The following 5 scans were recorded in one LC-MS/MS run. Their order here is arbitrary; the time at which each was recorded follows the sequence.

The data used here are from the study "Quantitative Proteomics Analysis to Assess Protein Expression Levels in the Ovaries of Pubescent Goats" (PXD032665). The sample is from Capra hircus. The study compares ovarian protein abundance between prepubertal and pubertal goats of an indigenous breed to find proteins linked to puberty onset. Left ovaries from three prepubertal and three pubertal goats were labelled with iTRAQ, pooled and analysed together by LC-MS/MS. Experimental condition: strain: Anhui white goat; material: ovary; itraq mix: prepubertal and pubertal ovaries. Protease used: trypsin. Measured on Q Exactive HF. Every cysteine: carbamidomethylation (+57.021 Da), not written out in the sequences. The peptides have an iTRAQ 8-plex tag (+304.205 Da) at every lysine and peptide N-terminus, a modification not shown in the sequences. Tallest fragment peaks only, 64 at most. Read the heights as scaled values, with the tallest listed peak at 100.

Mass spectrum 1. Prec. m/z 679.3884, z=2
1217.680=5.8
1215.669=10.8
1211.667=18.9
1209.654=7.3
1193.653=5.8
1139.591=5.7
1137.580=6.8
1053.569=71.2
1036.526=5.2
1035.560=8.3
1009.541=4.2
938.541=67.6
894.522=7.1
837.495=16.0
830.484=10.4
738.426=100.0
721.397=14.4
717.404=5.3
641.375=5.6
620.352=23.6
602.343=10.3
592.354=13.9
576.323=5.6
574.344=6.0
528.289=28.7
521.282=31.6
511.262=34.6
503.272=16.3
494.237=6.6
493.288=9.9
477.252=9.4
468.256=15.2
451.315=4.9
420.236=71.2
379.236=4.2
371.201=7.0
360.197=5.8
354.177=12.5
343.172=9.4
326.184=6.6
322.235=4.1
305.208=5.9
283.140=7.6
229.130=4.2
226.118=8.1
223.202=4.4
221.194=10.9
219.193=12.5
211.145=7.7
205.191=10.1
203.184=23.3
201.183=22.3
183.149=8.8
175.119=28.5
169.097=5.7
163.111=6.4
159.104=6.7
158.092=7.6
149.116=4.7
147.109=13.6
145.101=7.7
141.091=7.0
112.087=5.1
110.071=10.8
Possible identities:
* DTVPLPAGGAR | 0.99
Explained peaks:
1217.680=5.8 unknown
1215.669=10.8 unknown
1211.667=18.9 unknown
1209.654=7.3 unknown
1193.653=5.8 unknown
1139.591=5.7 unknown
1137.580=6.8 unknown
1053.569=71.2 unknown
1036.526=5.2 unknown
1035.560=8.3 unknown
1009.541=4.2 unknown
938.541=67.6 y10
894.522=7.1 unknown
837.495=16.0 y9
830.484=10.4 b5
738.426=100.0 y8
721.397=14.4 y8-NH3
717.404=5.3 b4
641.375=5.6 y7
620.352=23.6 b3
602.343=10.3 b3-H2O
592.354=13.9 a3
576.323=5.6 unknown
574.344=6.0 unknown
528.289=28.7 y6
521.282=31.6 b2
511.262=34.6 y6-NH3
503.272=16.3 b2-H2O
494.237=6.6 unknown
493.288=9.9 a2
477.252=9.4 unknown
468.256=15.2 unknown
451.315=4.9 unknown
420.236=71.2 b1
379.236=4.2 int. PLPA
371.201=7.0 unknown
360.197=5.8 y4
354.177=12.5 int. PAGGA
343.172=9.4 y4-NH3
326.184=6.6 unknown
322.235=4.1 unknown
305.208=5.9 unknown
283.140=7.6 int. PAGG
229.130=4.2 y2-NH3
226.118=8.1 int. PAG
223.202=4.4 unknown
221.194=10.9 unknown
219.193=12.5 unknown
211.145=7.7 int. PL
205.191=10.1 unknown
203.184=23.3 unknown
201.183=22.3 unknown
183.149=8.8 int. PL-CO
175.119=28.5 y1
169.097=5.7 int. PA
163.111=6.4 unknown
159.104=6.7 unknown
158.092=7.6 y1-NH3
149.116=4.7 unknown
147.109=13.6 unknown
145.101=7.7 unknown
141.091=7.0 unknown
112.087=5.1 imm(R-NH3)
110.071=10.8 unknown
Eluted at 32.2 min

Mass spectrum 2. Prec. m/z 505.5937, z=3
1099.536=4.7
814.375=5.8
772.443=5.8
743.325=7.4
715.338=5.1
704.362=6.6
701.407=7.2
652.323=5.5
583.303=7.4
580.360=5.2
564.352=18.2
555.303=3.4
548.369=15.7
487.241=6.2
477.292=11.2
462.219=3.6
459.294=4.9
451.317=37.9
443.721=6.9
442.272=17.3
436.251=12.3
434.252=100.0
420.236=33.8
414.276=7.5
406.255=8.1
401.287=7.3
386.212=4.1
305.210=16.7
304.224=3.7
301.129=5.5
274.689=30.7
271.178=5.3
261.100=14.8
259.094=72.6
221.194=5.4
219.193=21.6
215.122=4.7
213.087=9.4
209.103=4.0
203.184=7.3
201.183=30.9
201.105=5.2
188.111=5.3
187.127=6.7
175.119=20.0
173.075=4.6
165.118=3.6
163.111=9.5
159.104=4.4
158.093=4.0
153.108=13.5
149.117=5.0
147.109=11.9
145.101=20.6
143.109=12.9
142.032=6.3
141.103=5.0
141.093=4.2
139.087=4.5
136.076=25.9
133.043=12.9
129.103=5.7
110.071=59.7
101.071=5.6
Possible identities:
* DYCAHYLIR | 0.99
Explained peaks:
1099.536=4.7 unknown
814.375=5.8 b4
772.443=5.8 y6
743.325=7.4 b3
715.338=5.1 a3
704.362=6.6 unknown
701.407=7.2 y5
652.323=5.5 unknown
583.303=7.4 b2
580.360=5.2 unknown
564.352=18.2 y4
555.303=3.4 a2
548.369=15.7 unknown
487.241=6.2 unknown
477.292=11.2 unknown
462.219=3.6 unknown
459.294=4.9 unknown
451.317=37.9 unknown
443.721=6.9 unknown
442.272=17.3 unknown
436.251=12.3 unknown
434.252=100.0 unknown
420.236=33.8 b1
414.276=7.5 unknown
406.255=8.1 unknown
401.287=7.3 y3
386.212=4.1 unknown
305.210=16.7 cleaved tag
304.224=3.7 unknown
301.129=5.5 unknown
274.689=30.7 unknown
271.178=5.3 y2-NH3
261.100=14.8 unknown
259.094=72.6 unknown
221.194=5.4 unknown
219.193=21.6 unknown
215.122=4.7 unknown
213.087=9.4 unknown
209.103=4.0 unknown
203.184=7.3 unknown
201.183=30.9 unknown
201.105=5.2 unknown
188.111=5.3 unknown
187.127=6.7 unknown
175.119=20.0 y1
173.075=4.6 unknown
165.118=3.6 unknown
163.111=9.5 unknown
159.104=4.4 unknown
158.093=4.0 y1-NH3
153.108=13.5 unknown
149.117=5.0 unknown
147.109=11.9 unknown
145.101=20.6 unknown
143.109=12.9 unknown
142.032=6.3 unknown
141.103=5.0 unknown
141.093=4.2 unknown
139.087=4.5 unknown
136.076=25.9 imm(Y)
133.043=12.9 imm(C(cam))
129.103=5.7 unknown
110.071=59.7 imm(H)
101.071=5.6 unknown
Eluted at 32.8 min

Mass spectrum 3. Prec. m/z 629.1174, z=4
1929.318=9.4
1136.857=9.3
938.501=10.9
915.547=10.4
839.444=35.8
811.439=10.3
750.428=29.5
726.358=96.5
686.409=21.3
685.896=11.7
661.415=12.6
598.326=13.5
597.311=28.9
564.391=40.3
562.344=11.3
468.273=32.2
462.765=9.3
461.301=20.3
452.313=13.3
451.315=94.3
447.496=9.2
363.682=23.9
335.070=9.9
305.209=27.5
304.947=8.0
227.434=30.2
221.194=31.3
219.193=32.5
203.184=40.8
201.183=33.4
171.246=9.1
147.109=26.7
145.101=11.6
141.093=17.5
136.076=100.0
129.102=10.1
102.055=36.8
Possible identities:
* YEEIVKEVSTYIK | 0.99
Explained peaks:
1929.318=9.4 unknown
1136.857=9.3 unknown
938.501=10.9 b5
915.547=10.4 y5
839.444=35.8 b4
811.439=10.3 unknown
750.428=29.5 b7++
726.358=96.5 b3
686.409=21.3 unknown
685.896=11.7 b6++
661.415=12.6 int. VKE
598.326=13.5 unknown
597.311=28.9 b2
564.391=40.3 y2
562.344=11.3 int. KE
468.273=32.2 b1
462.765=9.3 unknown
461.301=20.3 unknown
452.313=13.3 unknown
451.315=94.3 y1
447.496=9.2 unknown
363.682=23.9 unknown
335.070=9.9 unknown
305.209=27.5 cleaved tag
304.947=8.0 unknown
227.434=30.2 unknown
221.194=31.3 unknown
219.193=32.5 unknown
203.184=40.8 unknown
201.183=33.4 unknown
171.246=9.1 unknown
147.109=26.7 unknown
145.101=11.6 unknown
141.093=17.5 unknown
136.076=100.0 imm(Y)
129.102=10.1 unknown
102.055=36.8 imm(E)
Eluted at 56.6 min

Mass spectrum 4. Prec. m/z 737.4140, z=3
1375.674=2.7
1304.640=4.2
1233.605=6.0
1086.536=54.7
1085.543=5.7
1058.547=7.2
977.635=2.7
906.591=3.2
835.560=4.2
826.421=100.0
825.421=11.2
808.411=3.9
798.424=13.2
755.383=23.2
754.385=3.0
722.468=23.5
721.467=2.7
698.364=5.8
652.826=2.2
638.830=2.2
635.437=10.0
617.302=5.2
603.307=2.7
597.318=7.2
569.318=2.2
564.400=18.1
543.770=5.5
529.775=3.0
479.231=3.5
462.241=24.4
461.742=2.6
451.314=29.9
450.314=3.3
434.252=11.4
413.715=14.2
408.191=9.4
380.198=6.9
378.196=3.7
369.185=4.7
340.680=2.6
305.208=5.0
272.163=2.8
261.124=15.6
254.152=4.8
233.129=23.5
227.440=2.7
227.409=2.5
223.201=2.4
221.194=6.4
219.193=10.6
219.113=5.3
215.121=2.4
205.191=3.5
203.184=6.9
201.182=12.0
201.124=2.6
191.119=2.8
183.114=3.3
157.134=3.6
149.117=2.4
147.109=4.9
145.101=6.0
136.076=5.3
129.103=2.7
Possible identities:
* EYTGAPYFAAISALK | 0.99
Explained peaks:
1375.674=2.7 b10
1304.640=4.2 b9
1233.605=6.0 b8
1086.536=54.7 b7
1085.543=5.7 unknown
1058.547=7.2 a7
977.635=2.7 y7
906.591=3.2 y6
835.560=4.2 y5
826.421=100.0 b5
825.421=11.2 unknown
808.411=3.9 b5-H2O
798.424=13.2 a5
755.383=23.2 b4
754.385=3.0 unknown
722.468=23.5 y4
721.467=2.7 unknown
698.364=5.8 b3
652.826=2.2 unknown
638.830=2.2 unknown
635.437=10.0 y3
617.302=5.2 unknown
603.307=2.7 unknown
597.318=7.2 b2
569.318=2.2 a2
564.400=18.1 y2
543.770=5.5 unknown
529.775=3.0 unknown
479.231=3.5 unknown
462.241=24.4 unknown
461.742=2.6 unknown
451.314=29.9 y1
450.314=3.3 unknown
434.252=11.4 b1
413.715=14.2 unknown
408.191=9.4 int. PYF
380.198=6.9 unknown
378.196=3.7 unknown
369.185=4.7 unknown
340.680=2.6 unknown
305.208=5.0 unknown
272.163=2.8 unknown
261.124=15.6 int. PY
254.152=4.8 unknown
233.129=23.5 int. PY-CO
227.440=2.7 unknown
227.409=2.5 unknown
223.201=2.4 unknown
221.194=6.4 unknown
219.193=10.6 unknown
219.113=5.3 int. FA
215.121=2.4 unknown
205.191=3.5 unknown
203.184=6.9 unknown
201.182=12.0 unknown
201.124=2.6 int. IS
191.119=2.8 int. FA-CO
183.114=3.3 int. IS-H2O
157.134=3.6 unknown
149.117=2.4 unknown
147.109=4.9 unknown
145.101=6.0 unknown
136.076=5.3 imm(Y)
129.103=2.7 unknown
Eluted at 55.1 min

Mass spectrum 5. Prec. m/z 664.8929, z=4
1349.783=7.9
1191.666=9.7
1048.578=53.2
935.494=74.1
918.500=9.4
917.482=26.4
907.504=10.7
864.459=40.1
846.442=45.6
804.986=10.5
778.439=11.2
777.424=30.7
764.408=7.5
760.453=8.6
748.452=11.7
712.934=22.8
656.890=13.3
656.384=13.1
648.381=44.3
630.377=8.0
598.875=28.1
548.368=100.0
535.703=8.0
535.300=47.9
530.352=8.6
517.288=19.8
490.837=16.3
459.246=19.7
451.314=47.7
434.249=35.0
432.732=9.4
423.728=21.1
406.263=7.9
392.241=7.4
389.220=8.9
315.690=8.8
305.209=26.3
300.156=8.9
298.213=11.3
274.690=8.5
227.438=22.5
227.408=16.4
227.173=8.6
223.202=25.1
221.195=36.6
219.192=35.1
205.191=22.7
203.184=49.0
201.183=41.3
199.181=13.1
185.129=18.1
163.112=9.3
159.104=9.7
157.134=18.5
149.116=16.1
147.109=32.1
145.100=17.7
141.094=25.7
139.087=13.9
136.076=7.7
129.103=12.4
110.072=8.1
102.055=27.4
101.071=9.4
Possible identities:
* ETLESALIALDSEKPK | 0.99
Explained peaks:
1349.783=7.9 unknown
1191.666=9.7 unknown
1048.578=53.2 b7
935.494=74.1 b6
918.500=9.4 unknown
917.482=26.4 b6-H2O
907.504=10.7 a6
864.459=40.1 b5
846.442=45.6 b5-H2O
804.986=10.5 y9++
778.439=11.2 unknown
777.424=30.7 b4
764.408=7.5 int. DSEK
760.453=8.6 unknown
748.452=11.7 y8++
712.934=22.8 y7++
656.890=13.3 y6++ iso1
656.384=13.1 y6++
648.381=44.3 b3
630.377=8.0 b3-H2O
598.875=28.1 y5++
548.368=100.0 y2
535.703=8.0 unknown
535.300=47.9 b2
530.352=8.6 unknown
517.288=19.8 b2-H2O
490.837=16.3 y3++
459.246=19.7 unknown
451.314=47.7 y1
434.249=35.0 b1
432.732=9.4 unknown
423.728=21.1 unknown
406.263=7.9 a1
392.241=7.4 unknown
389.220=8.9 unknown
315.690=8.8 unknown
305.209=26.3 cleaved tag
300.156=8.9 int. ALD
298.213=11.3 int. ALI
274.690=8.5 y2++
227.438=22.5 unknown
227.408=16.4 unknown
227.173=8.6 int. LI
223.202=25.1 unknown
221.195=36.6 unknown
219.192=35.1 unknown
205.191=22.7 unknown
203.184=49.0 unknown
201.183=41.3 unknown
199.181=13.1 int. LI-CO
185.129=18.1 int. AL
163.112=9.3 unknown
159.104=9.7 unknown
157.134=18.5 int. AL-CO
149.116=16.1 unknown
147.109=32.1 unknown
145.100=17.7 unknown
141.094=25.7 unknown
139.087=13.9 unknown
136.076=7.7 unknown
129.103=12.4 unknown
110.072=8.1 unknown
102.055=27.4 imm(E)
101.071=9.4 unknown
Eluted at 52.0 min